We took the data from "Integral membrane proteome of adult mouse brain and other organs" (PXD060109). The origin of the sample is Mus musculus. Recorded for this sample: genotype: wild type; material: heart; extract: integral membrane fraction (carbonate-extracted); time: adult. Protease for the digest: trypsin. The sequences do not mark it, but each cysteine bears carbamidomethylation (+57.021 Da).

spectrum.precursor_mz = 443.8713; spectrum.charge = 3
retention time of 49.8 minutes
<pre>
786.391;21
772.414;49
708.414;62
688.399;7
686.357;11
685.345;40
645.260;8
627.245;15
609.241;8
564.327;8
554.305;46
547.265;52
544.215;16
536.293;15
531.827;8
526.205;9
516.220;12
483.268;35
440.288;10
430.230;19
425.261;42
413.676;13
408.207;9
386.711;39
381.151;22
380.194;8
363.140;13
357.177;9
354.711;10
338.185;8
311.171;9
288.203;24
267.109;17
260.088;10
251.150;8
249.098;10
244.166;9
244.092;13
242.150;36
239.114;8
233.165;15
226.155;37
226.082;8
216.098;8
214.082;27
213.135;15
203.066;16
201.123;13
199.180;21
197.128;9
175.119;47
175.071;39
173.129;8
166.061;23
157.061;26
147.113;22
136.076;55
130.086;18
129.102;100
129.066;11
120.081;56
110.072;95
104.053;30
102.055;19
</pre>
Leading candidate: [Formyl]-HTNYTMEHIR, probability 35%; or [Formyl]-HTNYTMEHLR, probability 35%; or HT[Formyl]NYTMEHIR, probability 10%
Matched peaks, taking the likeliest candidate:
102.06  imm(E)
104.05  imm(M)
110.07  imm(H)
136.08  imm(Y)
166.06  b1
175.12  y1
213.14  y3 2+
239.11  a2
249.10  b2-H2O
267.11  b2
288.20  y2
363.14  b3-H2O
380.19  internal EHI
381.15  b3
425.26  y3
516.22  a4
526.21  b4-H2O
536.29  y4-H2O
544.22  b4
554.31  y4
645.26  b5
685.35  y5
786.39  y6